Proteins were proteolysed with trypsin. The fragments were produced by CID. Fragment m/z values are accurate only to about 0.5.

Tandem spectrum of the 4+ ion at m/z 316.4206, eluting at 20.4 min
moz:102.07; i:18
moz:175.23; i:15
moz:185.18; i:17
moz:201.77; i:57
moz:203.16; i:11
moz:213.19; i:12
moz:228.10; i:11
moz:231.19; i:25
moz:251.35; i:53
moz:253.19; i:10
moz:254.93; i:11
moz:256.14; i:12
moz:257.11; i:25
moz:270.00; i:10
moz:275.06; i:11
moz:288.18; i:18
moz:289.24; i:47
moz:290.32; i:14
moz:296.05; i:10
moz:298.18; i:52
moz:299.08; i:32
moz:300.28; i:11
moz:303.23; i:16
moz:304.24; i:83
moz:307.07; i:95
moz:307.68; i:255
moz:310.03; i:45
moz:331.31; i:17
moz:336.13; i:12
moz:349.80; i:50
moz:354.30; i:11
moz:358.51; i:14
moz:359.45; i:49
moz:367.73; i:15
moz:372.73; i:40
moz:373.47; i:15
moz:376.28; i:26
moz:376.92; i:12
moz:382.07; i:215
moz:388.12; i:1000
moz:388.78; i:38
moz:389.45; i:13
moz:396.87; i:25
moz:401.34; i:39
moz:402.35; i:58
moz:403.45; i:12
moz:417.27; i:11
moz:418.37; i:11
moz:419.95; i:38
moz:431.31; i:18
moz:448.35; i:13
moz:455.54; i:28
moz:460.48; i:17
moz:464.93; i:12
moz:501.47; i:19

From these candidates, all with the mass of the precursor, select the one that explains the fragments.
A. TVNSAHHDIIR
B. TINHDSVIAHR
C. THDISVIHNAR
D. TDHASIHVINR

Option D: TDHASIHVINR. Ion matches (b and y): 6 for A, 5 for B, 5 for C and 19 for D.

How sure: 99%
Marked peaks:
* 289.24 = y2+
* 402.35 = y3+
* 376.28 = y6++
* 419.95 = y7++
* 455.54 = y8++
* 388.12 = y10+++
* 382.07 = b7++
* 304.24 = b6-H2O++ or y8+++
* 403.45 = y3+ M+1